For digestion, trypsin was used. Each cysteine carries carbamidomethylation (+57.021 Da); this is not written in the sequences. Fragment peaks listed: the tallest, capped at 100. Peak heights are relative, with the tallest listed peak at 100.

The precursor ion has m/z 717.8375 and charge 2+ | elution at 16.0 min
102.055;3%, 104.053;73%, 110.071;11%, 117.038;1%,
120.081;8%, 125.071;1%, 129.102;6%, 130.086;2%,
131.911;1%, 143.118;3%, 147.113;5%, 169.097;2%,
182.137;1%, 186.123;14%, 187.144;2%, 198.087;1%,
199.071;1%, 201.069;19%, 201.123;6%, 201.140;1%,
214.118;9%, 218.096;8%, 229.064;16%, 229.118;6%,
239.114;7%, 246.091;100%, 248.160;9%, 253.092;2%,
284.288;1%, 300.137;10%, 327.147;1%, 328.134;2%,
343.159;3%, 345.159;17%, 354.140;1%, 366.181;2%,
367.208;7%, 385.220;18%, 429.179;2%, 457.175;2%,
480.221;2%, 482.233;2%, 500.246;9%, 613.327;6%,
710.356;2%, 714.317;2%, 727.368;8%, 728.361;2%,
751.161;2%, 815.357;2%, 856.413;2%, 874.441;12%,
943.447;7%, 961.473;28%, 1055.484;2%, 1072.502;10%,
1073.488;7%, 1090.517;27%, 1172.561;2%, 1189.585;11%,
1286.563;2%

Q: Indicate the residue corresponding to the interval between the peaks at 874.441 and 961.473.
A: The spacing of 87.032 matches serine (S), whose residue mass is 87.032.

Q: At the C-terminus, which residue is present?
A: It is lysine (K).

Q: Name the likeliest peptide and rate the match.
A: MNVESFNLDHTK - 0.99

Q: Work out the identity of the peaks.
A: y1 at 147.113; y2 at 248.160; y3 at 385.220; y4 at 500.246; y5 at 613.327; y6 at 727.368; y7 at 874.441; y8 at 961.473; y9 at 1090.517; y10 at 1189.585; b2 at 246.091; b3 at 345.159; y1-H2O at 129.102; y1-NH3 at 130.086; y3-H2O at 367.208; y4-H2O at 482.233; y9-H2O at 1072.502; y9-NH3 at 1073.488; y10-NH3 at 1172.561; b2-NH3 at 229.064; b3-H2O at 327.147; b3-NH3 at 328.134; b4-NH3 at 457.175; a2 at 218.096; internal NV-CO at 186.123; internal VE-CO at 201.123; internal NV at 214.118; internal VE at 229.118; internal HT at 239.114; internal DH at 253.092; internal NVE at 343.159; internal DHT at 354.140; internal NLDH at 480.221; E immonium at 102.055; M immonium at 104.053; H immonium at 110.071; F immonium at 120.081

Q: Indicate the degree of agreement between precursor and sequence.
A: theoretical_mz=717.8377; error=-0.3 ppm.

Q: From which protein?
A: S-ribosylhomocysteine lyase (luxS, O24931, Helicobacter pylori), residues 6 to 17.